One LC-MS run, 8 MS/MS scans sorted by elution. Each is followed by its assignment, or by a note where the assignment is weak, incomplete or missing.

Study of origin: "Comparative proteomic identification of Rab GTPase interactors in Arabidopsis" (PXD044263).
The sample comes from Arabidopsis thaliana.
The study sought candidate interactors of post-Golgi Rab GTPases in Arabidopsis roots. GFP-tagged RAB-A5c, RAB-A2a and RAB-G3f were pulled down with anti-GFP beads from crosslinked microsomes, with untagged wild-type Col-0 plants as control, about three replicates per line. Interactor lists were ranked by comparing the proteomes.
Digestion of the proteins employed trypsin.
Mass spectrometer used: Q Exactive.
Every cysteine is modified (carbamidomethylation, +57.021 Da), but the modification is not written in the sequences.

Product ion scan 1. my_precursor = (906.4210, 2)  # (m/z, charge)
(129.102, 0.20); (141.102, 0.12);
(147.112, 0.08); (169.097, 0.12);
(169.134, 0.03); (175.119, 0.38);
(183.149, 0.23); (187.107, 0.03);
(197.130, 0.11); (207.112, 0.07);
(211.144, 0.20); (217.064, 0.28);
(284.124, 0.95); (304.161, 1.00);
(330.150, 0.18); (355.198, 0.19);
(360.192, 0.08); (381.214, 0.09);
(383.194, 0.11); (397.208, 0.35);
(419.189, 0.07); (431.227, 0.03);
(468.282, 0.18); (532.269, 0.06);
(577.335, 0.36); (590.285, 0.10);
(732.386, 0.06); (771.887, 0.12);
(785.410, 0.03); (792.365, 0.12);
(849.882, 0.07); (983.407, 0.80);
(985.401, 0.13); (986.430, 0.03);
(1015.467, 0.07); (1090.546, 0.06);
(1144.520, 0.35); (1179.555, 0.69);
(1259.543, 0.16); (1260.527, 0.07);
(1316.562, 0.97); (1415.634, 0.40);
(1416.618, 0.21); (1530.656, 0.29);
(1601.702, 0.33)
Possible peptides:
#1 LPADVGDEN[Ammonia-loss]GETVIDER 70%
Measured neutral mass: 1810.827 Da
Fragment annotation:
175.119 y1 +R
304.161 y2 +E
419.189 y3 +D
532.269 y4 +I
732.386 y6 +TV
1015.467 y9 +N[Ammonia-loss]GE
1144.520 y10 +E
1259.543 y11 +D
1316.562 y12 +G
1415.634 y13 +V
1530.656 y14 +D
1601.702 y15 +A
849.882 y16^2 +P
211.144 b2 +LP
397.208 b4 +AD
183.149 a2
141.102 PA-CO internal
169.097 PA internal
284.124 PAD internal
383.194 PADV internal

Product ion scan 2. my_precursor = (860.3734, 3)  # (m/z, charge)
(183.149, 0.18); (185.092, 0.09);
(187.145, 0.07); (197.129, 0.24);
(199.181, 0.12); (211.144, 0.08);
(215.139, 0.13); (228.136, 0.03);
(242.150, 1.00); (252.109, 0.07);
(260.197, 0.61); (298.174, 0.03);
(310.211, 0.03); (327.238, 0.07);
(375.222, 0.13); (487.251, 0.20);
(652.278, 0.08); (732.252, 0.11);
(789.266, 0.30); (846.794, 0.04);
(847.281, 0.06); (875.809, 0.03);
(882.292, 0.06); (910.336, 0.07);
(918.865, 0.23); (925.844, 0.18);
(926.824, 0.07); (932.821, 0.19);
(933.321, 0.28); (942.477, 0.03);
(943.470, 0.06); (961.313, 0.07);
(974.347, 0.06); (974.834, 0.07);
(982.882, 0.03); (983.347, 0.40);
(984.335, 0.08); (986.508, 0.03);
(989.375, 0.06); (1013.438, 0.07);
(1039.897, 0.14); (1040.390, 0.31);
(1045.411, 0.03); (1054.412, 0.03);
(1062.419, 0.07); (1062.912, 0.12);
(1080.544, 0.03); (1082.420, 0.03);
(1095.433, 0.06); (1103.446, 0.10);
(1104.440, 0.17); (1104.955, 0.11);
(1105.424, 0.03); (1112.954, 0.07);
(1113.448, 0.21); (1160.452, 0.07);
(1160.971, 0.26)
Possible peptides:
#1 AGLLTTADYNNLCQCENLDDIK, carrying a calcium ion in place of two protons (+37.947 Da) at an undetermined site 35%
Measured neutral mass: 2578.098 Da
Fragment annotation:
260.197 y2 +IK
375.222 y3 +D
918.865 y14^2
1062.419 y17^2 +TAD
242.150 b3 +AGL
1104.440 y18-NH3^2
1160.971 y19-NH3^2
1062.912 y17^2 13C

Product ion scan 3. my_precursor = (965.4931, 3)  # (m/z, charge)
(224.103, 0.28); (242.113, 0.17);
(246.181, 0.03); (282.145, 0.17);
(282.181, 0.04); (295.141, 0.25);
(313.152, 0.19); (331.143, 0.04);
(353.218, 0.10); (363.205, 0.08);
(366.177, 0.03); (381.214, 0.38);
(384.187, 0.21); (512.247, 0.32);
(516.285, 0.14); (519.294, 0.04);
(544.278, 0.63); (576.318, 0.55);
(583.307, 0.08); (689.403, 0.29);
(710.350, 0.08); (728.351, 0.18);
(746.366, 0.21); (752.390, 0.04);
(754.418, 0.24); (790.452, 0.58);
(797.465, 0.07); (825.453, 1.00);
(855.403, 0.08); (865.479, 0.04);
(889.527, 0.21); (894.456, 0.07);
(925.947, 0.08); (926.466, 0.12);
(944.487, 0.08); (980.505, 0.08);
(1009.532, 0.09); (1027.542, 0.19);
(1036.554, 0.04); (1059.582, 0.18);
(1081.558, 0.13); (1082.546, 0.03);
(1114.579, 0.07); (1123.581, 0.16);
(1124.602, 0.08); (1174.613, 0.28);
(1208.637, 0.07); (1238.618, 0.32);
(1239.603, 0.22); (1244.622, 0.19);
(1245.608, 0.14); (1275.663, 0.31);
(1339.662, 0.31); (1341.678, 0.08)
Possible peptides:
#1 CGSTKPGRVGRFVTMATAASPLEICVK at M+1 30%
#2 MAQVVATRSIQGSM[Oxidation]LSPNGGSVSTRSEK 5%
Measured neutral mass: 2893.457 Da (M+1 peak)
Fragment annotation for the first candidate:
246.181 y2 +VK
519.294 y4 +IC
381.214 y6^2 +LE
746.366 y14^2
752.390 b14^2
1123.581 b22^2
1244.622 b24^2 +EI
926.466 b9-NH3
1114.579 b22-H2O^2

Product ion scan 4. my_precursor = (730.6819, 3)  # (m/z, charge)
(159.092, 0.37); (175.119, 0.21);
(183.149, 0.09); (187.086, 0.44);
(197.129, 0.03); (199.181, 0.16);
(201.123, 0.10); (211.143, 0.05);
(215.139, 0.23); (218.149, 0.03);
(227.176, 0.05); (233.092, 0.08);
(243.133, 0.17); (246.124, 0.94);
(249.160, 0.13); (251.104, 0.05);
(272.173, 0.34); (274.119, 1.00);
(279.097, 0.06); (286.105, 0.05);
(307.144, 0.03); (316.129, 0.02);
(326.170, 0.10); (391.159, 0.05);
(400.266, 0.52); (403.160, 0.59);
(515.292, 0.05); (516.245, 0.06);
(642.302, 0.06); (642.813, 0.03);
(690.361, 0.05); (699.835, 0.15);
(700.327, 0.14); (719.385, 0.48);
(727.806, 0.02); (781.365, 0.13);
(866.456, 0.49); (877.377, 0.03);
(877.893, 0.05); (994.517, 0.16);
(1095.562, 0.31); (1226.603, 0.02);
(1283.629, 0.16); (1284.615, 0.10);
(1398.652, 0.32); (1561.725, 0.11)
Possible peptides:
#1 SWEIIYN[Deamidated]GMTQFGFDKPR 95%
PTMs: deamidation on N7
Formula: C101H144N24O29S
Precursor mass error: -0.6 ppm
Cleavages seen: 15 of 17
Measured neutral mass: 2189.024 Da
Order not shown by the fragments: S1-W2, G13-F14
Fragment annotation:
175.119 y1 +R
272.173 y2 +P
400.266 y3 +K
515.292 y4 +D
719.385 y6 +GF
866.456 y7 +F
994.517 y8 +Q
1095.562 y9 +T
1226.603 y10 +M
1283.629 y11 +G
642.302 y11^2
1398.652 y12 +N[Deamidated]
699.835 y12^2
1561.725 y13 +Y
781.365 y13^2
274.119 b2 +SW
403.160 b3 +E
516.245 b4 +I
246.124 a2
199.181 II-CO internal
215.139 EI-CO internal
227.176 II internal
243.133 EI internal
251.104 YN[Deamidated]-CO internal
279.097 YN[Deamidated] internal
316.129 WE internal
159.092 Imm-W

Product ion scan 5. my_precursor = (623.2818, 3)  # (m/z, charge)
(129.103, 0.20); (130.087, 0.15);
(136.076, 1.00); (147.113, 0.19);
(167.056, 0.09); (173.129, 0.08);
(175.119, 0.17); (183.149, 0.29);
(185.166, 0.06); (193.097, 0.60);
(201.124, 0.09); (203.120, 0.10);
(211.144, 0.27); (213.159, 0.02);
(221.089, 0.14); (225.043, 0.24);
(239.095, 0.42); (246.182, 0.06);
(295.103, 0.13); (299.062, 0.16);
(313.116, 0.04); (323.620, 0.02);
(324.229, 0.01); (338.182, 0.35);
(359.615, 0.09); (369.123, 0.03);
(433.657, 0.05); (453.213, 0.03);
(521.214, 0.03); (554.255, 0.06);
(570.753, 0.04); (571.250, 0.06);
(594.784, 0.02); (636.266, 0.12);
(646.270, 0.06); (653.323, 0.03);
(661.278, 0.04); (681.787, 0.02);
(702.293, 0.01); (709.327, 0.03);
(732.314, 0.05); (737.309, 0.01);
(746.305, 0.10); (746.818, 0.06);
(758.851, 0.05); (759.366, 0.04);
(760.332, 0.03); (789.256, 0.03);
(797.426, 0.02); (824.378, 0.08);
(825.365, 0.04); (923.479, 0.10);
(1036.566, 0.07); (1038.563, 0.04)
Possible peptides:
#1 GYMVNDAIIFEAEMVK with a calcium ion in place of two protons (+37.947 Da); the site is not settled 40%
Measured neutral mass: 1866.824 Da
Fragment annotation:
147.113 y1 +K
246.182 y2 +V
594.784 y10^2
709.327 y12^2 +ND
758.851 y13^2 +V
824.378 y14^2 +M
221.089 b2 +GY
129.103 y1-H2O
130.087 y1-NH3
193.097 a2
136.076 Imm-Y

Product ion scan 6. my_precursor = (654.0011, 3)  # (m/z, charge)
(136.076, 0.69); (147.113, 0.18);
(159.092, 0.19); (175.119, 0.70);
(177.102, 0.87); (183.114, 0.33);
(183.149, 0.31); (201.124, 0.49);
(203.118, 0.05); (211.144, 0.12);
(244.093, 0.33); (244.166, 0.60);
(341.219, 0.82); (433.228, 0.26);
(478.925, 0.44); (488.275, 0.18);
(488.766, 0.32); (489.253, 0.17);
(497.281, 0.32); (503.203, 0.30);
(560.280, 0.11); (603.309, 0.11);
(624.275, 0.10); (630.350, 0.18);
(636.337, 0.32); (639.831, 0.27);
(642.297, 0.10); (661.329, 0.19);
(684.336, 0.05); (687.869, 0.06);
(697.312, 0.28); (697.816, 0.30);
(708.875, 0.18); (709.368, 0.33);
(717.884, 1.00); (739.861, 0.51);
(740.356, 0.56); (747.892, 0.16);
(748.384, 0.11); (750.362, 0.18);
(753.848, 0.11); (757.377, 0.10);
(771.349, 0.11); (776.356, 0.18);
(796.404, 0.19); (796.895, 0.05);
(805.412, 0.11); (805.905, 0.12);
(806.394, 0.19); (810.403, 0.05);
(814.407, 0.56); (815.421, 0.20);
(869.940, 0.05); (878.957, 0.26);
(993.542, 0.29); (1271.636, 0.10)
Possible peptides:
#1 GFKDQIYDIFQLLPPK + a calcium ion in place of two protons (+37.947 Da) (site open) 90%
Measured neutral mass: 1958.981 Da
Fragment annotation:
147.113 y1 +K
244.166 y2 +P
341.219 y3 +P
1271.636 y10
814.407 y13^2 +DQI
503.203 b8^2
697.312 b11^2 +IFQ
753.848 b12^2 +L
747.892 y12-H2O^2
748.384 y12-NH3^2
869.940 y14-NH3^2
624.275 b10-H2O^2
177.102 a2
136.076 Imm-Y
697.816 b11^2 13C

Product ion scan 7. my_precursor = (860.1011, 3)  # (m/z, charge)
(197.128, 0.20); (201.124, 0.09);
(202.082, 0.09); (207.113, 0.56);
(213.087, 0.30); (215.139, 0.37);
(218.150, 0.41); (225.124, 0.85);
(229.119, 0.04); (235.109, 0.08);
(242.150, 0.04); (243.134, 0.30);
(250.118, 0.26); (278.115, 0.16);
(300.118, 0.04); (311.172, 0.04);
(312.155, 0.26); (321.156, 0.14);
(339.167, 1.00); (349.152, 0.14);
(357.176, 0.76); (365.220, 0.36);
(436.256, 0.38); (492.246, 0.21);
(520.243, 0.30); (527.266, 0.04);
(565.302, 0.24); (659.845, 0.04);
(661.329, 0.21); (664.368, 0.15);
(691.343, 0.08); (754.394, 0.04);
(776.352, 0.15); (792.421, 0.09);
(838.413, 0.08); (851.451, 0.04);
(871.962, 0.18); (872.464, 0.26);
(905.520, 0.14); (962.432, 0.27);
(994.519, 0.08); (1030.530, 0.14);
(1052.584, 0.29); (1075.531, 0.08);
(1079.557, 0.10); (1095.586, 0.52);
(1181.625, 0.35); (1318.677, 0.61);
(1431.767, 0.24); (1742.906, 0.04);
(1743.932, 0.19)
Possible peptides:
#1 [Acetyl]-LSNYAASSPDVLHEFLQVEAFAK 90%
PTMs: acetylation on the N-terminus
Formula: C118H176N28O37
Precursor mass error: +2.5 ppm
Cleavages seen: 16 of 22
Measured neutral mass: 2577.281 Da
Order not shown by the fragments: L1-S2, A6-S8, P9-V11, A22-K23
Fragment annotation:
218.150 y2 +AK
365.220 y3 +F
436.256 y4 +A
565.302 y5 +E
664.368 y6 +V
792.421 y7 +Q
905.520 y8 +L
1052.584 y9 +F
1181.625 y10 +E
1318.677 y11 +H
659.845 y11^2
1431.767 y12 +L
1742.906 y15 +PDV
871.962 y15^2
994.519 y18^2 +ASS
243.134 b2 +[Acetyl]-LS
357.176 b3 +N
520.243 b4 +Y
201.124 y2-NH3
225.124 b2-H2O
339.167 b3-H2O
215.139 a2
492.246 a4
202.082 SN internal
207.113 YA-CO internal
213.087 PD internal
229.119 VE internal
235.109 YA internal
242.150 LQ internal
250.118 NY-CO internal
278.115 NY internal
300.118 SPD internal
312.155 PDV internal
349.152 NYA internal
527.266 LHEF internal
691.343 PDVLHE internal
872.464 y15^2 13C

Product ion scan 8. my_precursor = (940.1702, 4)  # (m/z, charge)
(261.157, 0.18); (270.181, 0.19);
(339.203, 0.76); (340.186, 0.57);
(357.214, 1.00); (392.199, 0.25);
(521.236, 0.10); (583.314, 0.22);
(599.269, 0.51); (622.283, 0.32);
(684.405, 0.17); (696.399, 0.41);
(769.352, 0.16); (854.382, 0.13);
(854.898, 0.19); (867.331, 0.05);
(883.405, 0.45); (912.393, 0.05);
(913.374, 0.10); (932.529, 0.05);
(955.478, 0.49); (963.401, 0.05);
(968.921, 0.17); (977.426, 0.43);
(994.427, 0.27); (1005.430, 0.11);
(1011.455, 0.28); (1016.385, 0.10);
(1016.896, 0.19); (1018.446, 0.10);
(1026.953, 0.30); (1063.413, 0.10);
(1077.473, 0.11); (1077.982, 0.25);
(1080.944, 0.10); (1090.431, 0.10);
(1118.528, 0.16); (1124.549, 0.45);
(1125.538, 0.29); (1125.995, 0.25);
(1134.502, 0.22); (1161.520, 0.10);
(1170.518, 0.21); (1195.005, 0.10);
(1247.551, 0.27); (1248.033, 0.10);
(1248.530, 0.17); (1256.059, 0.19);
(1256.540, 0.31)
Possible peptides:
#1 DKLPEIGSDYEGDANTVMDAVEFVLQNFTEMNK plus a calcium ion in place of two protons (+37.947 Da), site not determined 90%
Measured neutral mass: 3756.652 Da
Fragment annotation:
261.157 y2 +NK
392.199 y3 +M
521.236 y4 +E
622.283 y5 +T
769.352 y6 +F
883.405 y7 +N
1011.455 y8 +Q
1124.549 y9 +L
854.382 y14^2
977.426 y16^2 +MD
1026.953 y17^2 +V
1077.473 y18^2 +T
1134.502 y19^2 +N
1256.059 y22^2 +GDA
357.214 b3 +DKL
583.314 b5 +PE
696.399 b6 +I
955.478 b9 +GSD
1118.528 b10 +Y
994.427 y8-NH3
968.921 y16-NH3^2
1018.446 y17-NH3^2
1125.995 y19-NH3^2
1161.520 y20-NH3^2
1247.551 y22-NH3^2
339.203 b3-H2O
340.186 b3-NH3
599.269 PEIGSD internal
1077.982 y18^2 13C